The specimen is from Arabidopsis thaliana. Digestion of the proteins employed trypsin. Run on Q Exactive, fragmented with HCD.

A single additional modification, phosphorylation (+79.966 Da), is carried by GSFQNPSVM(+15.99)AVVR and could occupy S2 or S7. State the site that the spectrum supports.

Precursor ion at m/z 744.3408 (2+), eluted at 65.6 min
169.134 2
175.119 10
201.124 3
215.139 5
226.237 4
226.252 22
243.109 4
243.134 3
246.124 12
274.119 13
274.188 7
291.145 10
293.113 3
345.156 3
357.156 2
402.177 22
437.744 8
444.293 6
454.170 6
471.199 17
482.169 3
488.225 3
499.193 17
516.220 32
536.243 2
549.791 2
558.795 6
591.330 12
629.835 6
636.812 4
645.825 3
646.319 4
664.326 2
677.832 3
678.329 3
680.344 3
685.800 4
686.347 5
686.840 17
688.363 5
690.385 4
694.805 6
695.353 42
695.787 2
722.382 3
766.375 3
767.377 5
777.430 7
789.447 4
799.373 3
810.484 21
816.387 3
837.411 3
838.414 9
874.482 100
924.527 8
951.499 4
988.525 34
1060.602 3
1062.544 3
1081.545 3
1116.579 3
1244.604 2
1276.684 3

S2 carries the modification: GS(+79.97)FQNPSVM(+15.99)AVVR. Checked against y8^2 at 437.744, y8 at 874.482 and y9 at 988.525: S2 fits, no fit for S7.

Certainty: 99%
Peaks accounted for: y1 = 175.119, y2 = 274.188, y4 = 444.293, y5 = 591.330, y7 = 777.430, y8 = 874.482, y8^2 = 437.744, y9 = 988.525, y10 = 1116.579, y10^2 = 558.795, y8-CH4SO = 810.484, y9-CH4SO = 924.527, y10-H2O^2 = 549.791, b3-H3PO4 = 274.119, b4-H3PO4 = 402.177, b5-H3PO4 = 516.220, b8-H3PO4 = 799.373, precursor-H3PO4^2 = 695.353, internal QN = 243.109